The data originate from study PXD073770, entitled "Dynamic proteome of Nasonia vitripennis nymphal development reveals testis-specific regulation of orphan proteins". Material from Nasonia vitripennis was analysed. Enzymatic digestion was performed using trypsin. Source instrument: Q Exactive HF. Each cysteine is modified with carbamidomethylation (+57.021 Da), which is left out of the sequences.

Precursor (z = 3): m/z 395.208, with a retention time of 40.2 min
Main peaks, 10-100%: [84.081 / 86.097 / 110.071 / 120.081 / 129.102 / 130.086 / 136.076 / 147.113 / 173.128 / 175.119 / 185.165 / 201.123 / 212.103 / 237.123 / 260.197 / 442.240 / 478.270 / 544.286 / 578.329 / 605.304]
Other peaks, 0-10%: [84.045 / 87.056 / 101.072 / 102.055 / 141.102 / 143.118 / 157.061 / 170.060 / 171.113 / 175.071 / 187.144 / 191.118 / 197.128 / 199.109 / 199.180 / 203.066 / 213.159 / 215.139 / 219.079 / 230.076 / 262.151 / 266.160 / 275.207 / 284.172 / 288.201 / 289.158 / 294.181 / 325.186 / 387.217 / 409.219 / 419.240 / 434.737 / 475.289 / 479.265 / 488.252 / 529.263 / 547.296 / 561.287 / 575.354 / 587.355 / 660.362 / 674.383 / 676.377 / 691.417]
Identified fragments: y1 +K = 147.113 | y2 +H = 284.172 | y4 +PY = 544.286 | y7(2+) +PNI = 434.737 | b2 +SD = 203.066 | y1-H2O = 129.102 | y1-NH3 = 130.086 | y2-H2O = 266.160 | a2 = 175.071 | LPN internal = 325.186 | NIPY internal = 488.252 | K-NH3 immonium = 84.081 | L/I immonium = 86.097 | N immonium = 87.056 | H immonium = 110.071 | Y immonium = 136.076
Best hit: SDLPNIPYHK
Confidence: 99%
Theoretical neutral mass: 1182.6033 Da
Intensity explained: 44%
Bonds covered: 5 of 9
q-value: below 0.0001
Protein match: Tubulin-specific chaperone D (A0A7M7Q0G9)
Taxon: Nasonia vitripennis
Precursor neutral mass: 1182.602 Da
Residues the ladder does not order: S1-D2, P4-I6, P7-Y8